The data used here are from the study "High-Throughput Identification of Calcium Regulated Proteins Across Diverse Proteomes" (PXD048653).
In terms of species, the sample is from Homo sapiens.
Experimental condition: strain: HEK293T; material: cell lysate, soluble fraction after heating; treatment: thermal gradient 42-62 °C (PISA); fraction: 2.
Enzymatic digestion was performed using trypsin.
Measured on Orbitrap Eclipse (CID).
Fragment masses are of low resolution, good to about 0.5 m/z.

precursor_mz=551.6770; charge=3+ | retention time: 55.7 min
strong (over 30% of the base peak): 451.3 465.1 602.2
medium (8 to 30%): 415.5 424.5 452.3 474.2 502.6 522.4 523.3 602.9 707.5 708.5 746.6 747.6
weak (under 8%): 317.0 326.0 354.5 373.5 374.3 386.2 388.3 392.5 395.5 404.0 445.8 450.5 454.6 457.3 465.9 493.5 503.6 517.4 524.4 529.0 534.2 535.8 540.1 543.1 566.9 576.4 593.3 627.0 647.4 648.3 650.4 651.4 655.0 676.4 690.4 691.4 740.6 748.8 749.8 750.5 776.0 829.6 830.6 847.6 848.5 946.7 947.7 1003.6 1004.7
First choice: (+304.21)-TGLAVTVGQAK(+304.21) (very strong)
Modified residues: a TMTpro tag on the N-terminus and a TMTpro tag on K11
Elemental formula: C61[13C]14H131N15[15N]4O21
Theoretical neutral mass: 1652.0118 Da
Precursor error: -1.6 ppm
Protein match: Treacle protein (TCOF1, Q13428)
Protein positions: 706-716
Taxon: Homo sapiens
Neutral mass: 1652.009 Da
Labelled peaks: y5^2 at 404.0, b6-H2O^2 at 415.5, b6^2 at 424.5, y1 at 451.3, y1+i at 452.3, b7-H2O^2 at 465.1, b7^2 at 474.2, b8^2 at 502.6, y2 at 522.4, b10^2 at 602.2, b4 at 647.4, y3 at 650.4, y4-NH3 at 690.4, y4-NH3+i at 691.4, y4 at 707.5, b5 at 746.6, b6-H2O at 829.6, b6 at 847.6, b7 at 946.7, b8 at 1003.6